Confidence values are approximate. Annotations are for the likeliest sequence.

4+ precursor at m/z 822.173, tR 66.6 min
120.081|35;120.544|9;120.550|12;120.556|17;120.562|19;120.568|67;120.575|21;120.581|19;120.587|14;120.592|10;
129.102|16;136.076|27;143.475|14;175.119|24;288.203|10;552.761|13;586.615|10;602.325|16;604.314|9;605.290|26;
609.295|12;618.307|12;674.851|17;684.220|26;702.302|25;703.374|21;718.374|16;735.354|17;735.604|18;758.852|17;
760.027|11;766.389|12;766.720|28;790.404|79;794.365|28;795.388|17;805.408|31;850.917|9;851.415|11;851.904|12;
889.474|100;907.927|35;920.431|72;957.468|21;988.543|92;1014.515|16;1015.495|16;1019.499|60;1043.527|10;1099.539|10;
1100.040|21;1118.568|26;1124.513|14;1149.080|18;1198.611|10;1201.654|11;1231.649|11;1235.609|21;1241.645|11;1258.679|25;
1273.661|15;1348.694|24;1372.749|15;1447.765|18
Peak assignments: 175.119 (y1), 602.325 (y5), 703.374 (y6), 790.404 (y7), 889.474 (y8), 988.543 (y9), 1201.654 (y11), 1258.679 (y12), 851.415 (b16^2+), 1014.515 (b20^2+), 1100.040 (b22^2+), 1241.645 (y12-NH3), 120.081 (Imm-F)
Peptide: M(ox)KPGC(cam)EQ(-nh3)FAVAADIALGGVLGNVVVSTQDIAR
Confidence in the match: 25%
Other candidates: MKP(ox)GC(cam)EQ(-nh3)FAVAADIALGGVLGNVVVSTQDIAR 5%
Too few site-determining ions to place the modification firmly.
Observed mass: 3284.663 Da

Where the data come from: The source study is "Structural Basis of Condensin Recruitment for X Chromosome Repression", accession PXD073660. The biological material was derived from Caenorhabditis elegans. Sample conditions: treatment: BS3 cross-linking; dose: 0.5 mM BS3; extract: in-gel trypsin digest of cross-linked bands. The peptides result from digestion with trypsin. The instrument in this experiment was Orbitrap Ascend.